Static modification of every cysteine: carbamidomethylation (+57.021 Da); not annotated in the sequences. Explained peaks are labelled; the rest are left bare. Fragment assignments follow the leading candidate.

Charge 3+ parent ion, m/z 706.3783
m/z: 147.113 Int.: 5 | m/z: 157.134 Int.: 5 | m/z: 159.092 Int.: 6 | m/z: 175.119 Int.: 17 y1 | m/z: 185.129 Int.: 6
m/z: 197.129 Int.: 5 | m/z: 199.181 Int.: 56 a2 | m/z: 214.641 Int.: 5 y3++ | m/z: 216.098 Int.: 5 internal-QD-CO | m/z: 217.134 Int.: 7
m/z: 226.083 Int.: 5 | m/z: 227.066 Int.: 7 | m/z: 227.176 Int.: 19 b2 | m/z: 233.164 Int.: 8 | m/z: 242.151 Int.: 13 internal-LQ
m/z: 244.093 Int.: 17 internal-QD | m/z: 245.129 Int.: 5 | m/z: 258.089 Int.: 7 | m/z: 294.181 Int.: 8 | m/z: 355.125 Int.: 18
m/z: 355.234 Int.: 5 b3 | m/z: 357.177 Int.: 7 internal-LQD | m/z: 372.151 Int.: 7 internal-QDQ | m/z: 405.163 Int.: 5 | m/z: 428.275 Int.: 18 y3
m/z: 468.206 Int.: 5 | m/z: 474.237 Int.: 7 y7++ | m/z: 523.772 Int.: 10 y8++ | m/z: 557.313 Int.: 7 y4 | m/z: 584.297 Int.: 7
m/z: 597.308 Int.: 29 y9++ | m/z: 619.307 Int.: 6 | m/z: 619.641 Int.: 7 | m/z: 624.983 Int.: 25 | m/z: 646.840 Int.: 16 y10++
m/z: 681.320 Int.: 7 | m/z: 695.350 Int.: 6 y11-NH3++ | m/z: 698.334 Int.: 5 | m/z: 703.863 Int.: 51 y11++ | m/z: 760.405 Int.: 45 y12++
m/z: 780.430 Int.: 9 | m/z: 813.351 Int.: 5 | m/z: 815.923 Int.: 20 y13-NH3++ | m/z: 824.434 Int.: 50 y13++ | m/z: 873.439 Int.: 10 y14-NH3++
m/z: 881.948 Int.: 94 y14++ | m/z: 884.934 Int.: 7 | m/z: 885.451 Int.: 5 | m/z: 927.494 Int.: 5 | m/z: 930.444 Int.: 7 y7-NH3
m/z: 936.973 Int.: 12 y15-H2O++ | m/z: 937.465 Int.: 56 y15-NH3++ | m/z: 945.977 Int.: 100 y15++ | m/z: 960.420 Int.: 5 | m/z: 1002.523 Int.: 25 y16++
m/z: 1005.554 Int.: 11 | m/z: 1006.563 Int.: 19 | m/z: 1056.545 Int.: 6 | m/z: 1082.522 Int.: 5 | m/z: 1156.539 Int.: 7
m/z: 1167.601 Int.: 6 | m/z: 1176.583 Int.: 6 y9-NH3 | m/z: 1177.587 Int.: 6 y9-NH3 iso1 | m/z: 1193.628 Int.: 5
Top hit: ILQDQLNVFVNFEEPRR 0.99
Mods: none
Error: +3.1 ppm
Backbone bonds with an ion: 13 of 16
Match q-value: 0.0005
Residues the ladder does not order: N11-E13, P15-R16

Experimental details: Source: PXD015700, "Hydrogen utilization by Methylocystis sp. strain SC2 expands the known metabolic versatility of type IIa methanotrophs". The analysed material came from Methylocystis hydrogenophila. The sample: strain: SC2; material: cells. Digestion protease: trypsin. Note that the instrument was Q Exactive.